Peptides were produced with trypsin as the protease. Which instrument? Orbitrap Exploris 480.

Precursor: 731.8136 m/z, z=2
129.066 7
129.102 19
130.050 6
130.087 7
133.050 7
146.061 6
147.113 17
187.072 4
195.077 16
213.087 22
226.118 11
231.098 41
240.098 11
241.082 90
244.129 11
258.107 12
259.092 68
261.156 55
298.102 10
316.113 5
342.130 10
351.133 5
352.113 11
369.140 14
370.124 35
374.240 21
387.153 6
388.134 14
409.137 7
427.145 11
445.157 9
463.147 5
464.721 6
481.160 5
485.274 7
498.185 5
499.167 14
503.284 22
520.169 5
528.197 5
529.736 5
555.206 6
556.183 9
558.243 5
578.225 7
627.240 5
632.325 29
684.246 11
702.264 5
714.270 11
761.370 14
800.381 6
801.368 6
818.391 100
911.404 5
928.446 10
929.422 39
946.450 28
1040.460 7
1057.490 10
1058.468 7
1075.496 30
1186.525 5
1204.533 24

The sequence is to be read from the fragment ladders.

The neutral mass is 1461.613 Da for the 2+ precursor at m/z 731.8136.

Start at 19.018 (water plus a proton) and follow the y series from the C-terminus:
y1 147.113: +128.095 = K
y2 261.156: +114.043 = N
y3 374.240: +113.084 = L/I
y4 503.284: +129.044 = E
y5 632.325: +129.041 = E
y6 761.370: +129.045 = E
y7 818.391: +57.021 = G
y8 946.450: +128.059 = Q
y9 1075.496: +129.046 = E
y10 1204.533: +129.037 = E
Delta mass, final y ion to intact peptide (MH+): 258.09 = possibly E + E

Here is the b series, read from the N-terminus and starting from a proton (1.007):
b2 259.092: +258.085 = possibly E + E
b3 388.134: +129.042 = E
b? 702.264: +314.130 = possibly Q + W (order not shown)

What the steps support is [gap 258.085]EEQGEEELNK; they leave the rest open. Any L could be I.

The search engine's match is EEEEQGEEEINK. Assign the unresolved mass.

- EE: calculated 258.085, observed 258.085
Its calculated mass is 1461.611 Da, and the precursor gives 1461.613.

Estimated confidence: 99%
Assignments:
147.113 → y1 +K
261.156 → y2 +N
374.240 → y3 +I
503.284 → y4 +E
632.325 → y5 +E
761.370 → y6 +E
818.391 → y7 +G
946.450 → y8 +Q
1075.496 → y9 +E
1204.533 → y10 +E
259.092 → b2 +EE
388.134 → b3 +E
702.264 → b6 +EQG
129.102 → y1-H2O
130.087 → y1-NH3
244.129 → y2-NH3
485.274 → y4-H2O
800.381 → y7-H2O
801.368 → y7-NH3
928.446 → y8-H2O
929.422 → y8-NH3
464.721 → y8-H2O²⁺
1057.490 → y9-H2O
1058.468 → y9-NH3
529.736 → y9-NH3²⁺
1186.525 → y10-H2O
241.082 → b2-H2O
370.124 → b3-H2O
499.167 → b4-H2O
684.246 → b6-H2O
231.098 → a2
187.072 → int(GE)
240.098 → int(EQ-H2O)
258.107 → int(EQ)
298.102 → int(GEE-H2O)
316.113 → int(GEE)
369.140 → int(EEQ-H2O)
387.153 → int(EEQ)
445.157 → int(GEEE)